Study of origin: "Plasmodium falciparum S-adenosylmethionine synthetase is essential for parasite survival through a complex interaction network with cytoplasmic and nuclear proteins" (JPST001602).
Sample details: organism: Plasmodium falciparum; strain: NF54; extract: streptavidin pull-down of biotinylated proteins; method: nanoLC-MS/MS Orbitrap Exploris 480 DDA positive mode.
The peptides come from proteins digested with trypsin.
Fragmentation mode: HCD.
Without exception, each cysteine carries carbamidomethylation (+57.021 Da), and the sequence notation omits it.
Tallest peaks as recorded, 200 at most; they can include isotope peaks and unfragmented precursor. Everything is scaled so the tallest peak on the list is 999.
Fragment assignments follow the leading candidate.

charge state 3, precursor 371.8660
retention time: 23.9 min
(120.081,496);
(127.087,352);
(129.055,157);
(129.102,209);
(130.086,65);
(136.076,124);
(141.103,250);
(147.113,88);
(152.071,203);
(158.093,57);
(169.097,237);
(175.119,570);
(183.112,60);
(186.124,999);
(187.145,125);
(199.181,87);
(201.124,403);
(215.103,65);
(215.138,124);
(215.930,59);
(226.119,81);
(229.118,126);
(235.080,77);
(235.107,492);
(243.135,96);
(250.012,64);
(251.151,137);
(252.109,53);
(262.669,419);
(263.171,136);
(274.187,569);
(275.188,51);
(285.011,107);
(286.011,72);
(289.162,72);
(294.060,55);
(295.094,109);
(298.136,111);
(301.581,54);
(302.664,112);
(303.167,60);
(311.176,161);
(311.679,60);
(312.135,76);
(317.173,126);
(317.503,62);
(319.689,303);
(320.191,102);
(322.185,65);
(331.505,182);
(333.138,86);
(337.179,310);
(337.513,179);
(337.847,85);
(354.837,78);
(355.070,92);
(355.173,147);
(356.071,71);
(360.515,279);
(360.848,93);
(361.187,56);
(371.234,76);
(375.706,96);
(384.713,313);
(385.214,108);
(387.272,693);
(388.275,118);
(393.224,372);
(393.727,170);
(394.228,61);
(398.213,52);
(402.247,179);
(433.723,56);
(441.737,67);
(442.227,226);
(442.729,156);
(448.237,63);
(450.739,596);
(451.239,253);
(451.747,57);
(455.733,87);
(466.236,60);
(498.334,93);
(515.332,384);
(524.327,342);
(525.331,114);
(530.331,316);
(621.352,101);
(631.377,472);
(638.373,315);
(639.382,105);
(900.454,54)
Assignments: 120.08 -> Imm-F, 158.09 -> y1-NH3, 175.12 -> y1, 186.12 -> a2, 215.10 -> internal VD, 251.15 -> internal HI, 252.11 -> internal NH, 262.67 -> y4^2, 263.17 -> y4^2 13C, 274.19 -> y2, 275.19 -> y2 13C, 311.18 -> y5-NH3^2, 311.68 -> y5-NH3^2 13C, 319.69 -> y5^2, 320.19 -> y5^2 13C, 384.71 -> y6-NH3^2, 385.21 -> y6-NH3^2 13C, 387.27 -> y3, 388.28 -> y3 13C, 393.22 -> y6^2, 393.73 -> y6^2 13C, 394.23 -> y6^2 13C2, 441.74 -> y7-H2O^2, 442.23 -> y7-NH3^2, 442.73 -> y7-NH3^2 13C, 450.74 -> y7^2, 451.24 -> y7^2 13C, 524.33 -> y4, 525.33 -> y4 13C, 621.35 -> y5-NH3, 638.37 -> y5
Call: NVDFNHIVR
Assignment confidence: 99%
Lower-ranked matches: none close
Modified residues: none
Calculated monoisotopic mass: 1112.5727 Da
Neutral mass: 1112.576 Da
Stretches of unproven order: N1-V2